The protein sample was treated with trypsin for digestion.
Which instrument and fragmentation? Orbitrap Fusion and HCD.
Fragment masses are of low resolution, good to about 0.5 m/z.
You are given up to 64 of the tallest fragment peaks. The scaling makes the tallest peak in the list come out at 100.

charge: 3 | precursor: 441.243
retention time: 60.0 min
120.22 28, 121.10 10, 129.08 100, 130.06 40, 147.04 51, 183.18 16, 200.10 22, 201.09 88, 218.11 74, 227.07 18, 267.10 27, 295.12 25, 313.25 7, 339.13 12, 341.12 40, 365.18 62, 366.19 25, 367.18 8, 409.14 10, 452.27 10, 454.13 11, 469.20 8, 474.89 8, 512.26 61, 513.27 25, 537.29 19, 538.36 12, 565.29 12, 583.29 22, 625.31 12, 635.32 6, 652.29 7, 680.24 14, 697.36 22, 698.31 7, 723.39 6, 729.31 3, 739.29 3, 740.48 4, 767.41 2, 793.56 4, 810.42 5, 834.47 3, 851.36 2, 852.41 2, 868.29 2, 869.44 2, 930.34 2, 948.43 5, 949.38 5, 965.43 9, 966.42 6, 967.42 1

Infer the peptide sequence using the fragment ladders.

Since the precursor at m/z 441.243 has charge 3+, its neutral mass is 1320.707 Da.

y ladder, read from the C-terminal end, beginning with water plus a proton (19.018):
y1 147.04: +128.02 = K/Q
y2 218.11: +71.07 = A
y3 365.18: +147.07 = F
y4 512.26: +147.08 = F
y5 625.31: +113.05 = L/I
y6 739.29: +113.98 = N
y7 868.29: +129.00 = E
y8 965.43: +97.14 = P
Whole peptide (MH+) minus the last y ion: 356.28 = a gap of unknown composition

The b ladder begins at 1.007 (a proton) and is read from the N-terminus:
b 454.13: +453.12 = a gap of unknown composition
b 583.29: +129.16 = E
b 697.36: +114.07 = N
b 810.42: +113.06 = L/I

From these steps alone: <356.28>PENLFFA(K/Q). L is written for L/I.

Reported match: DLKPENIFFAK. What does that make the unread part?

The gap of 356.28 is DLK, calculated 356.206.
Whole peptide: calculated 1320.708 Da, measured 1320.707.

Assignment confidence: 99%
Explained peaks: y1-H2O at 129.08, y1 at 147.04, y3^2 at 183.18, y2-H2O at 200.10, a2 at 201.09, y2 at 218.11, y5^2 at 313.25, b3-H2O at 339.13, y3 at 365.18, b4 at 454.13, y4 at 512.26, y4 13C at 513.27, b5-H2O at 565.29, b5 at 583.29, y5 at 625.31, b6-NH3 at 680.24, b6 at 697.36, b6 13C at 698.31, y6 at 739.29, b7 at 810.42, y7-NH3 at 851.36, y7 at 868.29, y8-NH3 at 948.43, y8 at 965.43, y8 13C at 966.42